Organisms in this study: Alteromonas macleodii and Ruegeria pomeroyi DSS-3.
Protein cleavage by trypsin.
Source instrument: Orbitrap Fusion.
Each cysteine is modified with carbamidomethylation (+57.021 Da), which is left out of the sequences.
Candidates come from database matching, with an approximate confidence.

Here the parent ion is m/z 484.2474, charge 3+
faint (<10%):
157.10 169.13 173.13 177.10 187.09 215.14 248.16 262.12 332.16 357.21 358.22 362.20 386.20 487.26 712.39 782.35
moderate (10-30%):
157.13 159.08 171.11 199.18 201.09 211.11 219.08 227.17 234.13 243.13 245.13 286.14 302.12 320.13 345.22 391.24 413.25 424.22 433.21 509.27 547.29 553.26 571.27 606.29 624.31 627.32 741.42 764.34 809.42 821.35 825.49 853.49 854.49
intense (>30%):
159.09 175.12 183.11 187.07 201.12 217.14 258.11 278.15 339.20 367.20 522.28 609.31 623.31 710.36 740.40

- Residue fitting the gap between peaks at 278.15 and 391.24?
  Gap of 113.09 observed, consistent with residue mass 113.08 for leucine or isoleucine (L/I).

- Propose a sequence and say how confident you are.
  EVGVGEAVTSMLMK
Match probability: 0.99

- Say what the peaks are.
  m/z 278.15: y2 +MK
m/z 391.24: y3 +L
m/z 522.28: y4 +M
m/z 609.31: y5 +S
m/z 710.36: y6 +T
m/z 809.42: y7 +V
m/z 286.14: b3 +EVG
m/z 571.27: b6 +VGE
m/z 211.11: b2-H2O
m/z 367.20: b4-H2O
m/z 424.22: b5-H2O
m/z 553.26: b6-H2O
m/z 624.31: b7-H2O
m/z 201.12: a2
m/z 258.11: int. GEA
m/z 302.12: int. TSM-H2O
m/z 320.13: int. TSM
m/z 332.16: int. SML
m/z 433.21: int. TSML
Probable second peptide in the scan: MLLEIGAVNFNTK (3+, m/z 483.93): b2 245.13, y2 248.16, b3 358.22, y3 362.20, b4 487.26, y4 509.27, y5 623.31